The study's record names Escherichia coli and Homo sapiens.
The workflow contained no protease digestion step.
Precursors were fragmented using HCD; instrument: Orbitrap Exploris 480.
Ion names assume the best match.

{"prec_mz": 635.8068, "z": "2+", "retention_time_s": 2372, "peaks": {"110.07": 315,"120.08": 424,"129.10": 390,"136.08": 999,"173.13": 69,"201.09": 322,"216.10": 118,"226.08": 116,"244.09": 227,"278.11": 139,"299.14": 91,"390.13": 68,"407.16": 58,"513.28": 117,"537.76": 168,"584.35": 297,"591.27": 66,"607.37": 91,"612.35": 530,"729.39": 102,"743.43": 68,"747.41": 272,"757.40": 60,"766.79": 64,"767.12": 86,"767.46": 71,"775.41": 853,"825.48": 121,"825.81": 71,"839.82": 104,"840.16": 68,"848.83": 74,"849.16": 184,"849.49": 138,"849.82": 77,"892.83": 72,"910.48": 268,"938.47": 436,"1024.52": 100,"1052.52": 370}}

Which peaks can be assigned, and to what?
  513.28 b4+
  612.35 b5+
  775.41 b6+
  938.47 b7+
  1052.52 b8+
  201.09 y2-H2O+
  757.40 b6-H2O+
  584.35 a5+
  747.41 a6+
  910.48 a7+
  1024.52 a8+
  216.10 int NE-CO
  226.08 int NE-H2O
  244.09 int NE
  278.11 int YN
  407.16 int YNE
  136.08 imm. Y

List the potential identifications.
ERINVYYNEA
Confidence in the match: near certain, 99%

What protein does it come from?
Tubulin beta-4A chain (TUBB4A, P04350, Homo sapiens), residues 45 to 54; number of other genes with the same peptide: 4.

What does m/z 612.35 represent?
That peak, m/z 612.35, is b5+: the first 5 residues (ERINV), charge 1+.

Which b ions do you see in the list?
b4, b5, b6, b7 and b8.

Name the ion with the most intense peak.
The ion imm. Y gives the peak at m/z 136.08; it corresponds to the immonium ion of tyrosine.